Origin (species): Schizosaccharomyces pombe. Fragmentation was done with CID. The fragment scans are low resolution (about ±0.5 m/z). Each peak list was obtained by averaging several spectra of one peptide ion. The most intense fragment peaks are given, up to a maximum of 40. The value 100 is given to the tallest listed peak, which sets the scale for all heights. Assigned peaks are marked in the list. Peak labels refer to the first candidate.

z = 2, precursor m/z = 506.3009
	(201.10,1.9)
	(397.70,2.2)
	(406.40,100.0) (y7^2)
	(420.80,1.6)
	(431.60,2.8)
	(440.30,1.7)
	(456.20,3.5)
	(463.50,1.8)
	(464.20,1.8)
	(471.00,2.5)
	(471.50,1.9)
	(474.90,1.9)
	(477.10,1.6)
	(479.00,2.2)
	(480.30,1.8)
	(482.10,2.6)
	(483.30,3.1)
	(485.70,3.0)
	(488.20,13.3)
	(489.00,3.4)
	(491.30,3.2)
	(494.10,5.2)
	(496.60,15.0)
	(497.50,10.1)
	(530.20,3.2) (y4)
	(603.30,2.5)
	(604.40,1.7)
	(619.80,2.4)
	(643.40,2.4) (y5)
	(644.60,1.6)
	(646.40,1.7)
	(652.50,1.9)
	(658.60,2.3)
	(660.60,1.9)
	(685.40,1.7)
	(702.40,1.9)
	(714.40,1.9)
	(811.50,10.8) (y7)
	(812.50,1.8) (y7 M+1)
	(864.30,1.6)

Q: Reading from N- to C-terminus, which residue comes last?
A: That is arginine (R).

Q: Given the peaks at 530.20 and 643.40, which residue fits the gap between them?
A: Taking the difference yields 113.20, in agreement with leucine or isoleucine (L/I), residue mass 113.08.

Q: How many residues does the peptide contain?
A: Length: 9 residues.

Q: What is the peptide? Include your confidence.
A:
#1 SLPALNIQR	95%

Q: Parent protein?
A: Transcription factor iws1 (iws1, O42964), residues 256 to 264.

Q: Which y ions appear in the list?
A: y4, y5 and y7.

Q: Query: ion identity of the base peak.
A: m/z 406.40 corresponds to y7^2, i.e. the last 7 residues (PALNIQR), charge 2+.

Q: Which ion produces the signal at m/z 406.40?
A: The annotation at m/z 406.40 is y7^2, which stands for the last 7 residues (PALNIQR), charge 2+.